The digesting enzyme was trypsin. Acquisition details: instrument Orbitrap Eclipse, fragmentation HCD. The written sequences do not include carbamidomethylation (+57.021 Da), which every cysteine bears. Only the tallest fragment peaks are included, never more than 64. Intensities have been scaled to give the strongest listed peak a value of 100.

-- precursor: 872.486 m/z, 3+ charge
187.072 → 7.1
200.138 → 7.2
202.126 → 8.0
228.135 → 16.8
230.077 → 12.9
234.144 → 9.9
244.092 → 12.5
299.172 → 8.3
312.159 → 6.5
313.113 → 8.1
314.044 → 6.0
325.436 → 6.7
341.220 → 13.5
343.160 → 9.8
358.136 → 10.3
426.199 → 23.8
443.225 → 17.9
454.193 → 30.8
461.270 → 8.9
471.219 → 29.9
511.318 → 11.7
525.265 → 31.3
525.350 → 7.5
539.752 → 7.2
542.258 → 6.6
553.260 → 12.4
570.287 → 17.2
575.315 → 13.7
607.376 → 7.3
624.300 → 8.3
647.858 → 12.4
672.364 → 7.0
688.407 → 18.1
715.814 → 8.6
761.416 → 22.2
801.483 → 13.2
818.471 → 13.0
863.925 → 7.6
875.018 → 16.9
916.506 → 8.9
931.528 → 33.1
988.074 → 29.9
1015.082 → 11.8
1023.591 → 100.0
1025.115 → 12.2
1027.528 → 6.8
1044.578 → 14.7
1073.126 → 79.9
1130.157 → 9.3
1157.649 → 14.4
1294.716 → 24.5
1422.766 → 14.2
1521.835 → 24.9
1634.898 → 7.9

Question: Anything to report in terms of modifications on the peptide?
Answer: No, there is none to report.

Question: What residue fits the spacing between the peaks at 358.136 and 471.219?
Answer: Between the peaks lies a gap of 113.083, matching leucine or isoleucine (L/I), for which the residue mass is 113.084.

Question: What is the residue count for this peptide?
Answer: The peptide is 25 residues long.

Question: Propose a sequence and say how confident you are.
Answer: GADNLVAINLIVQHIQDILNGGLSK
Assignment confidence: 99%
Other candidates: none

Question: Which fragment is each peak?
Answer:
m/z 187.07: internal-AD
m/z 200.14: internal-NL-CO
m/z 228.14: internal-NL
m/z 230.08: internal-DN
m/z 234.14: y2
m/z 244.09: b3
m/z 299.17: internal-AIN
m/z 341.22: internal-INL
m/z 343.16: internal-DNL
m/z 358.14: b4
m/z 443.23: a5
m/z 454.19: b5-NH3
m/z 461.27: y5
m/z 471.22: b5
m/z 553.26: b6-NH3
m/z 570.29: b6
m/z 575.32: y6
m/z 624.30: b7-NH3
m/z 647.86: y12++
m/z 688.41: y7
m/z 761.42: y14++
m/z 801.48: y8
m/z 916.51: y9
m/z 931.53: y17++
m/z 988.07: y18++
m/z 1015.08: y19-NH3++
m/z 1023.59: y19++
m/z 1027.53: y10-NH3
m/z 1044.58: y10
m/z 1073.13: y20++
m/z 1157.65: y11
m/z 1294.72: y12
m/z 1422.77: y13
m/z 1521.84: y14
m/z 1634.90: y15

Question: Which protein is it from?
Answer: Uridine-cytidine kinase (Uck2, A0A8C2LGQ9), residues 211 to 235; the same sequence is also encoded elsewhere (other genes: 1).

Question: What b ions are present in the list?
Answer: b3, b4, b5 and b6.